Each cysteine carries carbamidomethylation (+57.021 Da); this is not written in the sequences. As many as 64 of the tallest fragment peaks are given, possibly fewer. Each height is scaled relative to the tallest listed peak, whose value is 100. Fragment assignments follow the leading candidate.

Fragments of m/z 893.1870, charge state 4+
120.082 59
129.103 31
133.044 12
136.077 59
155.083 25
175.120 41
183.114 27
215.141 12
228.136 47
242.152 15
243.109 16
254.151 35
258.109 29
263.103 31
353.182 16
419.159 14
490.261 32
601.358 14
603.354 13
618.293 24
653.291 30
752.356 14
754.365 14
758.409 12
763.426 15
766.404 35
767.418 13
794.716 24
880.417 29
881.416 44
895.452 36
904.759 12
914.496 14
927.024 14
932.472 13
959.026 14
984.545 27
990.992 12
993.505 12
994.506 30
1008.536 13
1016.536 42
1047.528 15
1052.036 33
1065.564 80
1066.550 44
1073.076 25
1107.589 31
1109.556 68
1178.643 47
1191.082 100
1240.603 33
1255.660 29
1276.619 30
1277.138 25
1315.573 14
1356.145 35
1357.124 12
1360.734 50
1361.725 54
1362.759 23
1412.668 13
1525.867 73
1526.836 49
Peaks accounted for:
m/z 175.120: y1
m/z 490.261: y4
m/z 603.354: y5
m/z 766.404: y6
m/z 895.452: y7
m/z 1008.536: y8
m/z 1065.564: y9
m/z 1178.643: y10
m/z 1525.867: y13
m/z 763.426: y13 2+
m/z 914.496: y16 2+
m/z 1052.036: y18 2+
m/z 1109.556: y19 2+
m/z 1191.082: y20 2+
m/z 1240.603: y21 2+
m/z 1356.145: y23 2+
m/z 228.136: b2
m/z 618.293: b5
m/z 1047.528: y9-H2O
m/z 242.152: internal-LQ
m/z 243.109: internal-NQ
m/z 263.103: internal-DF
m/z 120.082: immonium F
m/z 133.044: immonium C(cam)
m/z 136.077: immonium Y
Candidates, best first:
1. LNQDFLQCAVYDCDSSKPHLIGIEYIVSER | confident
Mods: only the fixed ones
Formula: C156H241N41O51S2
Calculated mass: 3568.6967 Da
Mass error: +6.2 ppm
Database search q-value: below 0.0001
Measured neutral mass: 3568.719 Da
Residues the ladder does not order: L1-N2, Q3-F5, L6-Q7, C8-A9, C13-D14, S15-K17, P18-L20, V27-E29

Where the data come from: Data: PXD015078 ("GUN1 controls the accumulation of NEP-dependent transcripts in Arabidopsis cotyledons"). Taxonomy: Arabidopsis thaliana. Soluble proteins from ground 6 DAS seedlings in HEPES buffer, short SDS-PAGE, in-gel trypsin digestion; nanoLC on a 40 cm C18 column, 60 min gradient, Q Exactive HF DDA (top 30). For digestion, trypsin was used.